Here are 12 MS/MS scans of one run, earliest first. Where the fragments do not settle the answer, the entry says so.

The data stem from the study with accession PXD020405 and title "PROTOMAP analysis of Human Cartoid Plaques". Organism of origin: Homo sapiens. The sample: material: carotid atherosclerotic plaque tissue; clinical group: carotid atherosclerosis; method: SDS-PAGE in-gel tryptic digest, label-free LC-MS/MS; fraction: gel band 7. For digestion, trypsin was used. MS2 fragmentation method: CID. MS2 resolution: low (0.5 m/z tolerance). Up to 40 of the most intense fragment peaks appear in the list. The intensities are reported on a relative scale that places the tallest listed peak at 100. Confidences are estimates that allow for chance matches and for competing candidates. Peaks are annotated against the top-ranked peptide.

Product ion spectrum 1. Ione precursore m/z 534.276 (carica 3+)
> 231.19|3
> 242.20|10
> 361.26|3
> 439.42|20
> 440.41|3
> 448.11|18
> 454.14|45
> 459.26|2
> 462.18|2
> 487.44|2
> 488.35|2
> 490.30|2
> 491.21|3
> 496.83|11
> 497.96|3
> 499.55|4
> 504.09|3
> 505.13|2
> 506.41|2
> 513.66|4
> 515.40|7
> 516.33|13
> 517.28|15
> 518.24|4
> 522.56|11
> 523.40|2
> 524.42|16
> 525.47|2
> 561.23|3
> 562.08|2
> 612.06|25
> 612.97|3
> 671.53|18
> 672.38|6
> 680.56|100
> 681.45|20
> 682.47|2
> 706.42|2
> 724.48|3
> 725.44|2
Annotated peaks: 439.42 (y8 2+); 561.23 (y10 2+ +EN(deam)); 612.06 (y11 2+ +T); 680.56 (y12 2+ +H); 454.14 (y12 3+); 242.20 (b2 +LK); 724.48 (b6); 524.42 (y5-H2O); 671.53 (y12-H2O 2+); 361.26 (b3-H2O); 496.83 (y9 2+ or y13 3+); 525.47 (y5-H2O isotope); 725.44 (b6 isotope)
ID: LKHTEN(deam)TFSRPGGR, strong, 85%

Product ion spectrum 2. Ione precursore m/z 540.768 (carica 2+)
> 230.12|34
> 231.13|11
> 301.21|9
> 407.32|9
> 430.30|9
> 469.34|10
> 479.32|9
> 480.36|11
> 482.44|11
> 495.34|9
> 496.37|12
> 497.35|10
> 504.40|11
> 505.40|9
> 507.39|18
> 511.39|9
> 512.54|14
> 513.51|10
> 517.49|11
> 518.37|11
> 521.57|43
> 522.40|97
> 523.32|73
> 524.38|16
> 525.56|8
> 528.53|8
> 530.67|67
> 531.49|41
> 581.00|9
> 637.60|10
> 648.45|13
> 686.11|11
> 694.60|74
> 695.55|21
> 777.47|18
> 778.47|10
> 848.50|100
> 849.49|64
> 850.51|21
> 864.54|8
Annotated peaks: 407.32 (y3 +EMK); 648.45 (y5 +IQ); 777.47 (y6 +E); 848.50 (y7 +A); 230.12 (b2 +TQ); 301.21 (b3 +A); 430.30 (b4 +E); 530.67 (parent-H2O 2+); 778.47 (y6 isotope); 849.49 (y7 isotope)
ID: TQAEIQEMK via the M+3 peak, strong, 95%

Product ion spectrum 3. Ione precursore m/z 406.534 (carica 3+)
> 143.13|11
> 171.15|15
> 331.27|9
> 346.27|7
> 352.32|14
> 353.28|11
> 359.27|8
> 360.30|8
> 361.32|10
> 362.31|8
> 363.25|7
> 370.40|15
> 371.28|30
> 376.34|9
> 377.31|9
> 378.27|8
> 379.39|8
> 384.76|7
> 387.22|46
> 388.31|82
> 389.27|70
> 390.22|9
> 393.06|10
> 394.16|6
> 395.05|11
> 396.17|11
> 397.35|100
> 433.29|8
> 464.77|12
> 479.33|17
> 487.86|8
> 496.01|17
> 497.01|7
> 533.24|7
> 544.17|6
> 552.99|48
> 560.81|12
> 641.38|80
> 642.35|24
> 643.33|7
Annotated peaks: none
ID: unassigned

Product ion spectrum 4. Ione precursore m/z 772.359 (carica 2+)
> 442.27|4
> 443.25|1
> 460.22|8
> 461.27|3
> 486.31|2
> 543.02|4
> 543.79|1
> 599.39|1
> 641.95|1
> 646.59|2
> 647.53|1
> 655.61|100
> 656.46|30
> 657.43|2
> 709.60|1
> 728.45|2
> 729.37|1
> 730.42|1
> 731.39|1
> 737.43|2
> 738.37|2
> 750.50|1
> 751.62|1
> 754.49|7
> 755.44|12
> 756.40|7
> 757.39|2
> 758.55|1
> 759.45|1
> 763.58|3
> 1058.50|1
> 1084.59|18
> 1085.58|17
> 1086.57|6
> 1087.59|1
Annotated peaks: 486.31 (y4); 1084.59 (y11); 543.02 (y11 2+); 655.61 (y14 2+ +PGA); 460.22 (b5); 1058.50 (b12); 442.27 (b5-H2O); 763.58 (parent-H2O 2+); 443.25 (b5-H2O isotope); 461.27 (b5 isotope)
ID: FSPGAPGGSGS(fo)QPNQK, very weak, 30%; FSPGAPGGS(fo)GSQPNQK, very weak, 5%

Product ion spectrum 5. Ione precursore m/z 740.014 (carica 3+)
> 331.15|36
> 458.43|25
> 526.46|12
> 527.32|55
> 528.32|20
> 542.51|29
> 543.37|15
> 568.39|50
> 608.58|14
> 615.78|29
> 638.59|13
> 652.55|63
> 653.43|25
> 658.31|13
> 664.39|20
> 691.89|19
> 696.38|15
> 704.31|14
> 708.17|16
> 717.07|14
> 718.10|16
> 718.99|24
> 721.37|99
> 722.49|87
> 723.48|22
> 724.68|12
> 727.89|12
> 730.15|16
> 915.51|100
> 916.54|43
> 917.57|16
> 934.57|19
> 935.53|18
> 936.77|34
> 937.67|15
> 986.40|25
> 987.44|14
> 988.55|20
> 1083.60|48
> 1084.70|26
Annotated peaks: 915.51 (y8); 458.43 (y8 2+); 1083.60 (y10 +PA); 542.51 (y10 2+); 615.78 (y11 2+ +M(ox)); 936.77 (y16 2+); 988.55 (b8); 568.39 (b9 2+ +M(ox)); 652.55 (b11 2+ +PA); 691.89 (b12-H2O 2+); 986.40 (y9 or y17 2+); 916.54 (y8 isotope); 1084.70 (y10 isotope)
ID: C(cam)SVC(pam)KEPIM(ox)PAPGQEETVR, very weak, 35%

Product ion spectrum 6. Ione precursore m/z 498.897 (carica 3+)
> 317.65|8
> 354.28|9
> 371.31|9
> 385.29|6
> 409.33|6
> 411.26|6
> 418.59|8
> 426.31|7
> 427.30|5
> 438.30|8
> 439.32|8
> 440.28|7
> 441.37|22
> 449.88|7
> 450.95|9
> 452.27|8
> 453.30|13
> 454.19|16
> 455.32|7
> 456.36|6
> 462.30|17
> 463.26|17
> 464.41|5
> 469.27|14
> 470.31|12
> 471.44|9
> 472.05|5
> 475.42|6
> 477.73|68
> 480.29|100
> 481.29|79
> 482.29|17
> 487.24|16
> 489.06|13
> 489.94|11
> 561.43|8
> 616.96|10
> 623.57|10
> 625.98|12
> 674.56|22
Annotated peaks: 475.42 (y8 2+); 561.43 (y10 2+ +DG); 625.98 (y11 2+ +E); 674.56 (y12 2+ +P); 489.06 (b4 or b9 2+); 616.96 (b11 2+ or y11-H2O 2+)
ID: M(ox)PEDGLSDDKKPF, strong, 90%

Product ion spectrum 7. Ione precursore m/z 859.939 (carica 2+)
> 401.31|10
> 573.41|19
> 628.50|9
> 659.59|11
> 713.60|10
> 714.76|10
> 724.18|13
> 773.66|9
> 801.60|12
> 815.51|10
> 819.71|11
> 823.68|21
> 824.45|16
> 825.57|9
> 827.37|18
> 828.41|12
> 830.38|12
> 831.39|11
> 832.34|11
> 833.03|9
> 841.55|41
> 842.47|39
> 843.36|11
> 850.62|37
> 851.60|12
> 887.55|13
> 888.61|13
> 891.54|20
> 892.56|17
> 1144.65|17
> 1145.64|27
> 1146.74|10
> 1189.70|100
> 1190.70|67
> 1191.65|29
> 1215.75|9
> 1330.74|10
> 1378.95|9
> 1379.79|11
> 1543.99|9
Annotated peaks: 891.54 (y8); 1189.70 (y11 +PSN); 659.59 (y12 2+ +K); 724.18 (y13 2+ +E); 773.66 (y14 2+ +V); 401.31 (b4); 713.60 (b7 +KPS); 827.37 (b8 +N); 1215.75 (b12); 1330.74 (b13 +D); 850.62 (parent-H2O 2+); 828.41 (b8 isotope); 1190.70 (y11 isotope)
ID: ATVEKPSNPFSGDLQK via the M+1 peak, very strong, 98%

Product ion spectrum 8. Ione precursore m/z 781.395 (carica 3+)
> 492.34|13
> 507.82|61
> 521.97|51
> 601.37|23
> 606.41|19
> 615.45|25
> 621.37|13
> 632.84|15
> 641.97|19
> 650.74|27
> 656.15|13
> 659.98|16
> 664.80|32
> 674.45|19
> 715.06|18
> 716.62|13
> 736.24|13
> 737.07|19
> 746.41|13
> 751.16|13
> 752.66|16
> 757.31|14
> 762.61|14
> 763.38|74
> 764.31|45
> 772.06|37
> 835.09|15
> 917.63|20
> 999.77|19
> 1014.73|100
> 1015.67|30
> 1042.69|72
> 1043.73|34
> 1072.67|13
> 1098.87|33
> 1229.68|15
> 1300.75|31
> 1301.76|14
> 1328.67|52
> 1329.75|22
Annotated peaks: 674.45 (y6); 917.63 (y9 +SGV); 1014.73 (y10 +P); 507.82 (y10 2+); 1229.68 (b12); 1328.67 (b13 +V); 664.80 (b13 2+); 757.31 (b15 2+ +PS); 835.09 (b17 2+ +GV); 999.77 (b20 2+ +TEV); 1098.87 (b22 2+ +VV); 656.15 (b13-H2O 2+); 1015.67 (y10 isotope); 1329.75 (b13 isotope)
ID: (fo)-VTTVASHTSDSDVPSGVTEVVVK, very weak, 15%; VTTVASHTS(fo)DSDVPSGVTEVVVK, very weak, 5%; VTTVAS(fo)HTSDSDVPSGVTEVVVK, very weak, 5%

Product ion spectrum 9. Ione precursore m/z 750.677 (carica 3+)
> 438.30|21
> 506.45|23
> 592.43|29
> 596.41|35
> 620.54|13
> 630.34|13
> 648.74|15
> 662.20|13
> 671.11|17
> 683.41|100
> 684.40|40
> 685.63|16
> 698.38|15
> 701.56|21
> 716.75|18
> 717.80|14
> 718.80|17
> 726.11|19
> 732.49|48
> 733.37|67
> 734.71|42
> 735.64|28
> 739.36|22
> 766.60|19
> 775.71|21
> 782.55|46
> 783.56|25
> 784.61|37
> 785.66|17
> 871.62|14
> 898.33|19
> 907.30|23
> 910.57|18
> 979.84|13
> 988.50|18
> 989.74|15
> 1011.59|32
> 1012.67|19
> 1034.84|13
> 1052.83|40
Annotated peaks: 438.30 (y3 +YQK); 596.41 (y5 +SA); 683.41 (y6 +S); 782.55 (y7 +V); 910.57 (y8 +Q); 1011.59 (y9 +T); 506.45 (y9 2+); 620.54 (b11 2+); 671.11 (b12 2+ +T); 734.71 (b13 2+ +Q); 784.61 (b14 2+ +V); 871.62 (b16 2+ +SS); 907.30 (b17 2+ +A); 988.50 (b18 2+ +Y); 1052.83 (b19 2+ +Q); 630.34 (b6-H2O); 726.11 (b13-H2O 2+); 684.40 (y6 isotope); 783.56 (y7 isotope); 1012.67 (y9 isotope)
ID: MDKN(deam)ASTFEDVTQVSSAYQK, strong, 85%

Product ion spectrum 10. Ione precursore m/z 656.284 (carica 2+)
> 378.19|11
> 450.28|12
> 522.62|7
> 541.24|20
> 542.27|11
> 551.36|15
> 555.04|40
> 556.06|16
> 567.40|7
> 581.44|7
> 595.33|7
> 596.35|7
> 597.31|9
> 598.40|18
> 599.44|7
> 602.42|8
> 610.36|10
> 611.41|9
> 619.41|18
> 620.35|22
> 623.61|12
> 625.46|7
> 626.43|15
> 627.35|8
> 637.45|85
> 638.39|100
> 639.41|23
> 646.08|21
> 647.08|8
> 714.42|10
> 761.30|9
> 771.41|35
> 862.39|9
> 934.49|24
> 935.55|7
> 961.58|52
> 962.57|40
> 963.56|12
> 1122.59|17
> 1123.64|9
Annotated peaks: 450.28 (y4); 551.36 (y5 +T); 714.42 (y6 +Y); 771.41 (y7 +G); 934.49 (y8 +Y); 378.19 (b3 +(fo)-EGY); 541.24 (b4 +Y); 598.40 (b5 +G); 761.30 (b6 +Y); 862.39 (b7 +T); 599.44 (b5 isotope); 935.55 (y8 isotope)
ID: (fo)-EGYYGYTGAFR, strong, 85%

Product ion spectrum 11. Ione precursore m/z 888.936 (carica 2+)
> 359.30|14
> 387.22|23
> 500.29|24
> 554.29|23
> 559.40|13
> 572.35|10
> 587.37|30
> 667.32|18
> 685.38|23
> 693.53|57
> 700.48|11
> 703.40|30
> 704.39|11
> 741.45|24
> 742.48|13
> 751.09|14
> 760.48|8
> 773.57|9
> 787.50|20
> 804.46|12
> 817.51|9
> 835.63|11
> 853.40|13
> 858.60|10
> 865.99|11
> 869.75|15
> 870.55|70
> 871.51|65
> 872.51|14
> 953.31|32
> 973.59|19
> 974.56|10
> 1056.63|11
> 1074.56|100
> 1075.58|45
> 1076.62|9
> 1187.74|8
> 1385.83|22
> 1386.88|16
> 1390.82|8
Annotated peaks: 387.22 (y3 +PS(fo)R); 500.29 (y4 +L); 587.37 (y5 +S); 700.48 (y6 +L); 787.50 (y7 +S); 858.60 (y8 +A); 973.59 (y9 +D); 1074.56 (y10 +T); 1187.74 (y11 +I); 1385.83 (y13 +PT); 693.53 (y13 2+); 751.09 (y14 2+ +D); 703.40 (b6); 804.46 (b7 +T); 1390.82 (b13); 1056.63 (y10-H2O); 572.35 (b5-H2O); 685.38 (b6-H2O); 704.39 (b6 isotope); 974.56 (y9 isotope); 1075.58 (y10 isotope); 1386.88 (y13 isotope)
ID: EFDPTITDASLSLPS(fo)R, strong, 85%

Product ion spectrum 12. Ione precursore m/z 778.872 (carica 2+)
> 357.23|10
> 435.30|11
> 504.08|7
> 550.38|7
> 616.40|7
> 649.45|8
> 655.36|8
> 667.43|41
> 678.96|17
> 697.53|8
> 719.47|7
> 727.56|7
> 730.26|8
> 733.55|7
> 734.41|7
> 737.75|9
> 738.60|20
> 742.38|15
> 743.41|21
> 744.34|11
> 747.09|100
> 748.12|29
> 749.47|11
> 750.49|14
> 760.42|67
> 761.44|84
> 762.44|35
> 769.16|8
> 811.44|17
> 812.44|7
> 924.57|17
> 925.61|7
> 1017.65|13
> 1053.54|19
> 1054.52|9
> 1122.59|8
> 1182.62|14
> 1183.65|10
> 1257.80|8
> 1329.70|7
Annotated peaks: 435.30 (y3 +LFR); 550.38 (y4 +D); 697.53 (y5 +M(ox)); 811.44 (y6 +N); 924.57 (y7 +L); 1053.54 (y8 +E); 1182.62 (y9 +E); 1329.70 (y10 +F); 1122.59 (b9); 357.23 (b3-H2O); 616.40 (b5-NH3); 812.44 (y6 isotope); 925.61 (y7 isotope); 1054.52 (y8 isotope); 1183.65 (y9 isotope)
ID: (fo)-AKFEELNM(ox)DLFR, moderate, 70%; AK(fo)FEELNM(ox)DLFR, very weak, 10%